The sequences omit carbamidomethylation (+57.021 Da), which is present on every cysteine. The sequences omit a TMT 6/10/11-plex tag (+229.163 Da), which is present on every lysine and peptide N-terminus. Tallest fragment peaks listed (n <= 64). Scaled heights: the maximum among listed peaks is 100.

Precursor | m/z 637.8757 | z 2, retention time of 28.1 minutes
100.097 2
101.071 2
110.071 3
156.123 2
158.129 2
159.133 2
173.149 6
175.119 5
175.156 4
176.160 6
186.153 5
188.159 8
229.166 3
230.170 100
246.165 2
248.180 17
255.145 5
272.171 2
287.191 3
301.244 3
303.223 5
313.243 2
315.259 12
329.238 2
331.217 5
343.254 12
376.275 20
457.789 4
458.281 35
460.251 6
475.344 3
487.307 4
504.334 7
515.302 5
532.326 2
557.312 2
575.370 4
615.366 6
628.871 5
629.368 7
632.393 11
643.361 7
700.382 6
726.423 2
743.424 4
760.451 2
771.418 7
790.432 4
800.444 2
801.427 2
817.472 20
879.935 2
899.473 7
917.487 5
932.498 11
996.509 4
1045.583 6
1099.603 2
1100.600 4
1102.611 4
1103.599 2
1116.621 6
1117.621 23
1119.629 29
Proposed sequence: LDGQGAQK, almost certain
PTMs: only the fixed ones; Calculated monoisotopic mass: 1273.7396 Da; Bonds covered: 7 of 7; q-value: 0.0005; Source protein: Desmoplakin a (DSP, I3JTG4); Protein positions: 2603-2610; Organism: Oreochromis niloticus; Measured neutral mass: 1273.737 Da
Peaks accounted for: intact tag at 230.170; b2 at 458.281; y6 at 817.472; y1 at 376.275; b1 at 343.254; a1 at 315.259; y4 at 632.393; y7 at 932.498; b4 at 643.361; y2 at 504.334; b6 at 771.418; b7 at 899.473; prec-NH3^2 at 629.368; b5 at 700.382; y4-NH3 at 615.366; b3 at 515.302; prec-H2O^2 at 628.871; y5-NH3 at 743.424; y3 at 575.370; a3 at 487.307; Q immonium at 101.071; y6-NH3 at 800.444; y5 at 760.451

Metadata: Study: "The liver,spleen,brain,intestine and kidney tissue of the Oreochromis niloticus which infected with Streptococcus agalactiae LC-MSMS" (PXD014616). The sample originates from Oreochromis niloticus niloticus. Conditions of this sample: fraction: 10. The enzyme used for digestion was trypsin. Fragmentation: HCD; instrument: Q Exactive.